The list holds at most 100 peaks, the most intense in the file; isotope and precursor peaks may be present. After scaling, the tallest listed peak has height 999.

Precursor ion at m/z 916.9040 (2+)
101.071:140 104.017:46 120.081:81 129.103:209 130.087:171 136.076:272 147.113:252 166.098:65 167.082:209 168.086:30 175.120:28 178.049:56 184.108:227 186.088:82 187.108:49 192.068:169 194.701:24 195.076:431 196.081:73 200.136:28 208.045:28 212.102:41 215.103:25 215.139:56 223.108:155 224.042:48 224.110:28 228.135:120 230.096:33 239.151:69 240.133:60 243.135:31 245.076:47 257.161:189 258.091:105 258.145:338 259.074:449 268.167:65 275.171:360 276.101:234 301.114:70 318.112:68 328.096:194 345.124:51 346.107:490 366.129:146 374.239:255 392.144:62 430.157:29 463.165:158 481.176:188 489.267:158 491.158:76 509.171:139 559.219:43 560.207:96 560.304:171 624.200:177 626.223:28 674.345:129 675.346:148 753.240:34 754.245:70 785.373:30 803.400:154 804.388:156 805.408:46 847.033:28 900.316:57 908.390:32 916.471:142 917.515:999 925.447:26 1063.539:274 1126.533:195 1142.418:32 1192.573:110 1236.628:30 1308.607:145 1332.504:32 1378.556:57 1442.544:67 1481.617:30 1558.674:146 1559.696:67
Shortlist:
  QM[Oxidation]SYDEFLENADVQK - 99%
Mods: oxidation on M2
Precursor mass error: +0.0 ppm
Share of listed intensity explained: 52%
Protein match: Uncharacterized ABC transporter ATP-binding protein YkpA (ykpA, O31716)
Protein positions: 518-532
Precursor neutral mass: 1831.793 Da
Order not shown by the fragments: Q1-M2, S3-D5, F7-E9
Peak assignments:
ion	m/z
a1	101.07
immonium F	120.08
y1-H2O	129.10
y1-NH3	130.09
immonium Y	136.08
y1	147.11
internal-NA	186.09
internal-DV-CO	187.11
b2-CH4SO	212.10
internal-DV	215.10
internal-LE-CO	215.14
internal-VQ	228.14
internal-LE	243.14
internal-DE	245.08
y2-H2O	257.16
b2-H2O	258.09
y2-NH3	258.15
b2-NH3	259.07
y2	275.17
b2	276.10
internal-NAD	301.11
b3-H2O	345.12
b3-NH3	346.11
internal-SYD	366.13
y3	374.24
internal-DEF	392.14
internal-ENAD	430.16
y4	489.27
b4-NH3	509.17
y5	560.30
b5-NH3	624.20
y6	674.35
b6-NH3	753.24
y7-H2O	785.37
b7-NH3	900.32
precursor-NH3(2+)	908.39
y9	1063.54
y10	1192.57
b12-NH3	1442.54

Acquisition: The sample was obtained from Bacillus subtilis subsp. subtilis str. 168. Protein cleavage by trypsin. The peptides were measured on Q Exactive.